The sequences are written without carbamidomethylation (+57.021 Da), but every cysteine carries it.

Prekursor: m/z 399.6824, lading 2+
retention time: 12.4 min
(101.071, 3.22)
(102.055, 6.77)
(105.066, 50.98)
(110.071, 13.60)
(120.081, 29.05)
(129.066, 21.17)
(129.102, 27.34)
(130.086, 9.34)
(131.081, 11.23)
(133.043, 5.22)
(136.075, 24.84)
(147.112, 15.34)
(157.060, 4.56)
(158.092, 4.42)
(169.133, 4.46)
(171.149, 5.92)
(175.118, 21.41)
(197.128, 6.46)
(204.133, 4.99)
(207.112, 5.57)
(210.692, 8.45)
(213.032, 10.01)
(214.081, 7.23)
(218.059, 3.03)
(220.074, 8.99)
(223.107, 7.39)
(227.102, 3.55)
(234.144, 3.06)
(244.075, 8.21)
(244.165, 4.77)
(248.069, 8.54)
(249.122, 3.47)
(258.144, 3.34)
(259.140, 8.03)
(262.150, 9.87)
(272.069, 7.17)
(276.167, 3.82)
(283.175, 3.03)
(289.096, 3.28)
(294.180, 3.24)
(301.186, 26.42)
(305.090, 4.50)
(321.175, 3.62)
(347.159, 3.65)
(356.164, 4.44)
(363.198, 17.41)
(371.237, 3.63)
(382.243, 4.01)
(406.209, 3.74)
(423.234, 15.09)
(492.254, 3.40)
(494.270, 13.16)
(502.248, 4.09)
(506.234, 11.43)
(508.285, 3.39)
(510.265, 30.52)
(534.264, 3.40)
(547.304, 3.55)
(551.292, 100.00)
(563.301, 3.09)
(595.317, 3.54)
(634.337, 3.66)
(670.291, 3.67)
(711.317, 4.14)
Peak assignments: 175.118 [y1+]; 276.167 [y2+]; 423.234 [y3+]; 494.270 [y4+]; 551.292 [y5+]; 711.317 [y6+]; 356.164 [y6++]; 248.069 [b2+]; 305.090 [b3+]; 158.092 [y1-NH3+]; 259.140 [y2-NH3+]; 406.209 [y3-NH3+]; 534.264 [y5-NH3+]; 347.159 [y6-H2O++]; 220.074 [a2+]; 289.096 [int. CGA]; 120.081 [F immonium]; 133.043 [C(cam) immonium]
What it could be:
* SCGAFTR (99%)
Modifications: only the fixed ones
Molecular formula: C32H51N11O11S
Monoisotopic mass: 797.3490 Da
Mass error: +1.5 ppm
Explained intensity: 36%
Bonds covered: 6 of 6
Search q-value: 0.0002
From protein: ATP-citrate synthase (LOC116302957, A0A6P8IMK3)
Protein positions: 1027-1033
Order not shown by the fragments: none

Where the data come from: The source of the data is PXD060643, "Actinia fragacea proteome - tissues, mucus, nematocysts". Species of origin: Actinia fragacea. Sample details: material: nematocysts; extract: SDT buffer protein extract, trypsin digest. Proteins were proteolysed with trypsin. Mass spectrometer used: Q Exactive HF.